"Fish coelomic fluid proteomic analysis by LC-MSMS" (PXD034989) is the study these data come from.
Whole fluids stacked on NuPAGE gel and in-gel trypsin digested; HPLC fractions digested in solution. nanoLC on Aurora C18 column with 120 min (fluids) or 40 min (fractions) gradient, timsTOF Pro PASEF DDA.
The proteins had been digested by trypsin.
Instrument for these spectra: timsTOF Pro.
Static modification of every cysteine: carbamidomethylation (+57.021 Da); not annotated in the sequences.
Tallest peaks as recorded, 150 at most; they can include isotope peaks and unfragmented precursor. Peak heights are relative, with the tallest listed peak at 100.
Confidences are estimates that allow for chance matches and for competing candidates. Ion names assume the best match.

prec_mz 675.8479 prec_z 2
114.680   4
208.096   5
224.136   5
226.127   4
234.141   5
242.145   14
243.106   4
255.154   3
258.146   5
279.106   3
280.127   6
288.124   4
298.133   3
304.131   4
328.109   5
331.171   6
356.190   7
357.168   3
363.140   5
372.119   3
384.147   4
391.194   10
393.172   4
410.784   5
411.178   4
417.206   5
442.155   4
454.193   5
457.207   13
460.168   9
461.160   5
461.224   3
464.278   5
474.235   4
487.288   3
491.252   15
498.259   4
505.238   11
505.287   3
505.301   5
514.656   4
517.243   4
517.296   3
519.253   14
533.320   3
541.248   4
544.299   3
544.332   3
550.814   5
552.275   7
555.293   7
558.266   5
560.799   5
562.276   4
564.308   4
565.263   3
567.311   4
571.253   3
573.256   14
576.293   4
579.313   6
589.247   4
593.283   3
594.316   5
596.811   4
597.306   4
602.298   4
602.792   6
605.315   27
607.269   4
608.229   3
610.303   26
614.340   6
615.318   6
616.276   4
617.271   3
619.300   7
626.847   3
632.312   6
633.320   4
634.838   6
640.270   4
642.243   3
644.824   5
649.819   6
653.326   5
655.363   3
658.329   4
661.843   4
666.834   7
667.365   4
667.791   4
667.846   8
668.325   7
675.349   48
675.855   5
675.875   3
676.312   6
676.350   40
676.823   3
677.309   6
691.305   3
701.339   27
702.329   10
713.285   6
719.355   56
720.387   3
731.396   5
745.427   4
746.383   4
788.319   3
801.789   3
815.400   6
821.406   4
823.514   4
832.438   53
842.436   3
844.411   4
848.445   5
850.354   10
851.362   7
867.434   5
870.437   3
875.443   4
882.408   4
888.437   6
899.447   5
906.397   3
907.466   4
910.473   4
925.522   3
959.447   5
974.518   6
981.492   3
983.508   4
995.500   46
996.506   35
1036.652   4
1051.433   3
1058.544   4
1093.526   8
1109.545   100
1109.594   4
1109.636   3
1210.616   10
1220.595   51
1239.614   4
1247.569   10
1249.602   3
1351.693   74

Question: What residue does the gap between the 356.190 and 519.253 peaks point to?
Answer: It works out to 163.063, which fits tyrosine (Y) (residue mass 163.063).

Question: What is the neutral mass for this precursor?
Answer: By the relation M = (m/z − 1.00728) × 2, M is 1349.681 Da.

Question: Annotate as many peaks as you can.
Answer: y(5) at 605.315; y(6) at 719.355; y(7) at 832.438; y(8) at 995.500; y(8)^2+ at 498.259; y(9) at 1109.545; y(10)^2+ at 619.300; b(2) at 242.145; b(3) at 356.190; b(4) at 519.253; b(6) at 746.383; y(6)-H2O at 701.339; y(6)-NH3 at 702.329; y(10)-H2O^2+ at 610.303; b(2)-H2O at 224.136; b(5)-NH3 at 615.318; b(7)-H2O at 815.400; p-H2O^2+ at 666.834; int QN at 243.106; int NYI at 391.194; int NSEE at 460.168; int NYIN at 505.238; y(8) M+1 at 996.506

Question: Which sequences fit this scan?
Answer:
* LQNYINSEEIK (almost certain)

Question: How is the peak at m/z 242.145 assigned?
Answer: Ion b(2) is the peak at m/z 242.145: the first 2 residues (LQ), charge 1+.

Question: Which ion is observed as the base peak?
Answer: That peak, m/z 1109.545, is y(9): the last 9 residues (NYINSEEIK), charge 1+.

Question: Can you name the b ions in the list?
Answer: b2, b3, b4 and b6.